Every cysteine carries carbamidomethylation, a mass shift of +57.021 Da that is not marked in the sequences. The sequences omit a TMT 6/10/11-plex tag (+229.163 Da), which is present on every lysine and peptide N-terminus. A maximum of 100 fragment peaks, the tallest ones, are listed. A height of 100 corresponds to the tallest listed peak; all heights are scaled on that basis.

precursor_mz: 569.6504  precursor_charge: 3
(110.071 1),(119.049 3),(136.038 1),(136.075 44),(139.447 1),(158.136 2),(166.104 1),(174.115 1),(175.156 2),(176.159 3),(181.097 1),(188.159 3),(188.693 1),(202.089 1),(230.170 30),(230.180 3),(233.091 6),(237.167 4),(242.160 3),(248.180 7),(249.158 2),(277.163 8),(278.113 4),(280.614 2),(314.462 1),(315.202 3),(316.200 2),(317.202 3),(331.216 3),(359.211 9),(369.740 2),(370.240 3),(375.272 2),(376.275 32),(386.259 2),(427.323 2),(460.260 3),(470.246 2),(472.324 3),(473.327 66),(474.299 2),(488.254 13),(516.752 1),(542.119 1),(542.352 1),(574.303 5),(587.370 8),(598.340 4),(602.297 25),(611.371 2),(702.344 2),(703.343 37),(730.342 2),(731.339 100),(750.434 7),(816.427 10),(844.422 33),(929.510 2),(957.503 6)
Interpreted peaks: 376.275 -> y1 +K; 473.327 -> y2 +P; 237.167 -> y2 2+; 587.370 -> y3 +N; 750.434 -> y4 +Y; 359.211 -> b1 +E; 488.254 -> b2 +E; 602.297 -> b3 +N; 731.339 -> b4 +E; 844.422 -> b5 +I; 957.503 -> b6 +I; 470.246 -> b2-H2O; 331.216 -> a1; 460.260 -> a2; 574.303 -> a3; 703.343 -> a4; 816.427 -> a5; 929.510 -> a6; 278.113 -> int. YN; 136.075 -> imm(Y); 230.170 -> cleaved tag
Plausible peptides:
#1 EENEIIYNPK: very strong
Backbone bonds with an ion: 9 of 9
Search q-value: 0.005
Protein match: Splicing factor 3A subunit 3 (SF3A3, Q12874)
Species: Homo sapiens
Residues the ladder does not order: none

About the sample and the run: This sample is of Homo sapiens origin. Sample conditions: strain: KKU-213; material: biliary tract cancer cells; extract: IMAC phosphopeptide enrichment. The proteins underwent trypsin digestion. Which instrument? Q Exactive.